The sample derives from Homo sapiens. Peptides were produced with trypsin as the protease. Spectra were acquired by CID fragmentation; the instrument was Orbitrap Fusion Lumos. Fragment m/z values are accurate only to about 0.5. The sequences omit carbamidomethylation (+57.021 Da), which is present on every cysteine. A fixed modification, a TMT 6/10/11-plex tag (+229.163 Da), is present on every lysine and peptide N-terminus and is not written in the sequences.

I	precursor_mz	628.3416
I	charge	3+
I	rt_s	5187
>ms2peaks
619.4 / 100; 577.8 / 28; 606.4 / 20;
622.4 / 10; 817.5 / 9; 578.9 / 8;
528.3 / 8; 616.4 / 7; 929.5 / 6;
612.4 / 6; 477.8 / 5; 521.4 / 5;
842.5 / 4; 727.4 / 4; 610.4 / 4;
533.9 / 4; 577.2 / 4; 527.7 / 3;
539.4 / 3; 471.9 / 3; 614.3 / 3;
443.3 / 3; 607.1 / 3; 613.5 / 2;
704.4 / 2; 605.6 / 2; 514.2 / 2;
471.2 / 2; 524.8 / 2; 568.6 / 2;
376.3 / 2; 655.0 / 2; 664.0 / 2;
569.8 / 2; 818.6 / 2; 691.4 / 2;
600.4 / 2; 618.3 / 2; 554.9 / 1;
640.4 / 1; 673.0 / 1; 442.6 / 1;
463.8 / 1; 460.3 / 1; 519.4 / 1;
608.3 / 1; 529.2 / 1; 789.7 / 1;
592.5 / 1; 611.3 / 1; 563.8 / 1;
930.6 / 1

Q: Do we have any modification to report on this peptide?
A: No modification to report.

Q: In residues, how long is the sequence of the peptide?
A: Peptide length = 12 residues.

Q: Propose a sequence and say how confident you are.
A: MVPFLHSDSTYK [99%]

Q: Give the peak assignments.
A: y1 = 376.3; b6++ = 477.8; y7++ = 533.9; y2 = 539.4; b4 = 704.4; y4 = 727.4; b5 = 817.5; b5 M+1 = 818.6; y5 = 842.5; y6 = 929.5; y6 M+1 = 930.6

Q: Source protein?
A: tRNA (guanine(10)-N(2))-methyltransferase TRMT11 (TRMT11, Q7Z4G4), residues 98 to 109.

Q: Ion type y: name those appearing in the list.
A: y1, y2, y4, y5, y6 and y7.

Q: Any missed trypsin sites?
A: No missed sites.